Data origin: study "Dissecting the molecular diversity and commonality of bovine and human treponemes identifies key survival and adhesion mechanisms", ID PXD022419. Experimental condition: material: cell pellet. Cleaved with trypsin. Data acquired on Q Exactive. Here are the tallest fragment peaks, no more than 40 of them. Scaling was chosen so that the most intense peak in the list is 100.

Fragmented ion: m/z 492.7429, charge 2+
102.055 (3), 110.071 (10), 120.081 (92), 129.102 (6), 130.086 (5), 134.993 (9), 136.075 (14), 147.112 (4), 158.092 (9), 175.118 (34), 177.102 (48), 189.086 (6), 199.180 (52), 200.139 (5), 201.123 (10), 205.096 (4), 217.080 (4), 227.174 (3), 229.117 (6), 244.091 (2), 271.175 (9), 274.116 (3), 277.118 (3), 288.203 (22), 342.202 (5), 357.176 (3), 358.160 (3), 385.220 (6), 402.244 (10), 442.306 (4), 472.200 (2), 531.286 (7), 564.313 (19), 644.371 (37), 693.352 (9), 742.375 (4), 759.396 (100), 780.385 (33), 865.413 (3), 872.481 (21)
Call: GFSEFEIR
Certainty: 0.99
Formula: C45H65N11O14
Calculated mass: 983.4712 Da
Error: +0.0 ppm
Intensity explained: 47%
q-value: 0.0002
Annotated peaks:
102.06,immonium E
120.08,immonium F
158.09,y1-NH3
175.12,y1
177.10,a2
189.09,int. SE-CO
205.10,b2
217.08,int. SE
271.18,y2-NH3
274.12,b3-H2O
277.12,int. EF
288.20,y2
564.31,y4
693.35,y5
780.39,y6
Probable second peptide in the scan: IIDLENIR, 2+, precursor 493.29. Ions: b2 227.17, b3 342.20, y3 402.24, y4 531.29, y5 644.37, y6 759.40, y7 872.48